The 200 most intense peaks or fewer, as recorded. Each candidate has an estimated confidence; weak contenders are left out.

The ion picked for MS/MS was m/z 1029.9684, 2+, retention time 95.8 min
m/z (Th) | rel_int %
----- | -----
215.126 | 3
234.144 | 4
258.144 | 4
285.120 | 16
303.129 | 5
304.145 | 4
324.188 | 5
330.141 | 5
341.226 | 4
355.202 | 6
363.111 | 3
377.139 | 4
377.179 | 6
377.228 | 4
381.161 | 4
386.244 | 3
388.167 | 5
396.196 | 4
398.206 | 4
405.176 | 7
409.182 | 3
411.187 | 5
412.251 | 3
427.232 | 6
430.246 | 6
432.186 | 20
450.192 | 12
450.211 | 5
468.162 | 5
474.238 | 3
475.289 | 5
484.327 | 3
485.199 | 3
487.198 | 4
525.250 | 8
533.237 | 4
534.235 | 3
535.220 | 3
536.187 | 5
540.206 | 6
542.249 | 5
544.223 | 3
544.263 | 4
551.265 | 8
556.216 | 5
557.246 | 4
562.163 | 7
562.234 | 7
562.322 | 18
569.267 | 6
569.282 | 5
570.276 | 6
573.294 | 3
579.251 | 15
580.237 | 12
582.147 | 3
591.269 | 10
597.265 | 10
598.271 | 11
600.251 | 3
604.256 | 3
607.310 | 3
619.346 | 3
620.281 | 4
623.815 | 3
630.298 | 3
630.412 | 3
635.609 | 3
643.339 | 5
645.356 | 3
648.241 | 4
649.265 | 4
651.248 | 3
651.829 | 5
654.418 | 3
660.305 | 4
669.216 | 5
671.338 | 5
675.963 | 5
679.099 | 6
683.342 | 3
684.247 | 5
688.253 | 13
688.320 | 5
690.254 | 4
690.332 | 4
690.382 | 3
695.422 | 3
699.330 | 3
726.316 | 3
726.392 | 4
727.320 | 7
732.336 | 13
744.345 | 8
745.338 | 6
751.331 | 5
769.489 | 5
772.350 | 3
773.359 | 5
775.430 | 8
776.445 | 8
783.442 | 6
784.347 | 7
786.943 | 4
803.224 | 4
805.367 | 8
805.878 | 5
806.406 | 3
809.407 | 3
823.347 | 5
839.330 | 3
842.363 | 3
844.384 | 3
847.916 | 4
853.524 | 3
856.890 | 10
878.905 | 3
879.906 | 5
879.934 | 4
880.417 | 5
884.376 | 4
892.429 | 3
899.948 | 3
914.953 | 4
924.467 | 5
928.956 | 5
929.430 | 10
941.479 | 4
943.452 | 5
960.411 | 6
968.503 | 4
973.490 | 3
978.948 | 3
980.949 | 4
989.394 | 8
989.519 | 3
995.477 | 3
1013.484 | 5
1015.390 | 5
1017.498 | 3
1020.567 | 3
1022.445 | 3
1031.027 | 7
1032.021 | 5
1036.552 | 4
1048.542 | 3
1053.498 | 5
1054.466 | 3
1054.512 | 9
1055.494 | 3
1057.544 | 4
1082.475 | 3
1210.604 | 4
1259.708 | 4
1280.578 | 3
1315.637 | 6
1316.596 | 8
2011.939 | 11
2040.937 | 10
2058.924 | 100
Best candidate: NSTFFFDFMM(+15.99)GGVSAAVSK (60%); else NSTFFFDFM(+15.99)MGGVSAAVSK (40%)
These differ only in where the modification sits.
Precursor neutral mass: 2057.922 Da
Interpreted peaks for the leading candidate: 234.144 [y_2], 475.289 [y_5], 562.322 [y_6], 775.430 [y_9], 1053.498 [y_11], 805.367 [y_15++], 878.905 [y_16++], 929.430 [y_17++], 303.129 [b_3], 450.192 [b_4], 597.265 [b_5], 744.345 [b_6], 386.244 [y_4-H2O], 285.120 [b_3-H2O], 432.186 [b_4-H2O], 579.251 [b_5-H2O], 580.237 [b_5-NH3], 726.316 [b_6-H2O], 727.320 [b_6-NH3], 989.394 [b_8-NH3], 569.267 [a_5], 2058.924 [precursor], 258.144 [int VSA]

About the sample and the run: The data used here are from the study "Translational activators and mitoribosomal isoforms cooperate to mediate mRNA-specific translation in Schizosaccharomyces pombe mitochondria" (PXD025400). Material from Schizosaccharomyces pombe 927 was analysed. Sample details: material: mitochondria; extract: anti-cMyc immunoprecipitate. The protease here was trypsin. Instrument of acquisition: timsTOF Pro.